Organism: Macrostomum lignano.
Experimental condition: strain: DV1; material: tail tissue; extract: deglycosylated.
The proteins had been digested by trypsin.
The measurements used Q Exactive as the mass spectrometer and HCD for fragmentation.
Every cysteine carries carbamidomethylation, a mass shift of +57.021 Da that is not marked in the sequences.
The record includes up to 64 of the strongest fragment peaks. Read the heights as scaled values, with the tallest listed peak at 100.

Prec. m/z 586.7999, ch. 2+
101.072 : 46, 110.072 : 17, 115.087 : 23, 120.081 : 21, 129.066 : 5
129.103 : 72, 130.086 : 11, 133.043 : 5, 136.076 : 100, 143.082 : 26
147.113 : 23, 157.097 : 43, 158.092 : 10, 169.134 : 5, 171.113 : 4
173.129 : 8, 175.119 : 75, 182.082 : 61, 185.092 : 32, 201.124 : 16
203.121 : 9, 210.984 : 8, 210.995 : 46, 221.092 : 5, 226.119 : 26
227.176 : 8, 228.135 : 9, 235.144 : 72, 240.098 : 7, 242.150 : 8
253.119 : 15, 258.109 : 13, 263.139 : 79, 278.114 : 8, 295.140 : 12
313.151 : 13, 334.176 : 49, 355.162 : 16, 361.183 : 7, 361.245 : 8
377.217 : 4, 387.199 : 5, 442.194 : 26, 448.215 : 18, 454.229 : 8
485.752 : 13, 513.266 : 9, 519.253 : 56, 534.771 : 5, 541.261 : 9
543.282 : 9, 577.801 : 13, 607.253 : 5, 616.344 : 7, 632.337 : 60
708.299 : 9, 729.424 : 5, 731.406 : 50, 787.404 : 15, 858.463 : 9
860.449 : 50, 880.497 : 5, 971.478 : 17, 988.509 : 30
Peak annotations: y1 at 175.119; y3 at 361.183; y4 at 448.215; y5 at 519.253; y6 at 632.337; y7 at 731.406; y8 at 860.449; y9 at 988.509; y10++ at 543.282; b2 at 185.092; b3 at 313.151; b4 at 442.194; b5 at 541.261; y1-NH3 at 158.092; y9-NH3 at 971.478; y9-H2O++ at 485.752; y10-NH3++ at 534.771; b3-H2O at 295.140; a2 at 157.097; a5 at 513.266; internal-PQE at 355.162; internal-PQEV at 454.229; imm(Q) at 101.072
Possible peptides:
* SPQEVLASADR (99%)
Modifications: none
Mass error: +1.6 ppm
Bond coverage: 9 of 10
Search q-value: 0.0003
Residues the ladder does not order: A9-D10